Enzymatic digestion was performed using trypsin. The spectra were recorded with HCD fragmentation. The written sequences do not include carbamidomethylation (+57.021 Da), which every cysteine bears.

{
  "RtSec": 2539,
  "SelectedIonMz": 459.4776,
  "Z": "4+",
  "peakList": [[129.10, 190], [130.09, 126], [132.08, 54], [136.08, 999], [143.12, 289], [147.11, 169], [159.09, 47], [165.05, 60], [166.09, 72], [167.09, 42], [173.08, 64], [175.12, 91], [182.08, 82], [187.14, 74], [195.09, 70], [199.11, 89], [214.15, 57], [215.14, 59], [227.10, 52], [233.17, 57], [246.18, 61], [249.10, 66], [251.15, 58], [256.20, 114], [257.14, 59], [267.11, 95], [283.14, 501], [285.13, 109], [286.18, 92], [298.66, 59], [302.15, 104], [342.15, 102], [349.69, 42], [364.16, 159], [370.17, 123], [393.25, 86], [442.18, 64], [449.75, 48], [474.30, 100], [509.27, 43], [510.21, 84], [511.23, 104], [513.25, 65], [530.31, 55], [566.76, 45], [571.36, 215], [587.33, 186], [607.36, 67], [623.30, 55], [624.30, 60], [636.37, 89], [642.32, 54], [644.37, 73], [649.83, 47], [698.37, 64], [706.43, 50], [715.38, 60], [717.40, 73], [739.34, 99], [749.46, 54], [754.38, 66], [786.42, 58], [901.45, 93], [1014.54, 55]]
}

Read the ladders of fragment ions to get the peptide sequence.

Neutral mass 1833.881 Da (precursor m/z 459.4776, 4+).

For the y series, read from the C-terminus and start from water plus a proton (19.018):
y1 147.11: +128.09 = K
y2 246.18: +99.07 = V
y3 393.25: +147.07 = F
y4 530.31: +137.06 = H
y5 587.33: +57.02 = G
y6 715.38: +128.05 = Q
y7 786.42: +71.04 = A
y8 901.45: +115.03 = D
y9 1014.54: +113.09 = L/I
Whole peptide (MH+) minus the last y ion: 820.35 = a stretch of undetermined residues

These singly charged ions give only part of the sequence: [gap 820.35]LDAQGHFVK. L is written for L/I.

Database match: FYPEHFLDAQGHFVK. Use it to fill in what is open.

The gap of 820.35 is FYPEHF, calculated 820.354.
The whole peptide comes to 1833.884 Da, against 1833.881 measured.

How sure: 0.99
Annotation: y1-H2O = 129.10, y1-NH3 = 130.09, immonium Y = 136.08, y1 = 147.11, y2 = 246.18, a2 = 283.14, internal GHF = 342.15, y6-NH3++ = 349.69, internal PEH = 364.16, y3 = 393.25, internal PEHF = 511.23, internal HFLD = 513.25, y4 = 530.31, y5 = 587.33, y11++ = 649.83, y6-NH3 = 698.37, y6 = 715.38, internal PEHFLD = 739.34, y7 = 786.42, y8 = 901.45, y9 = 1014.54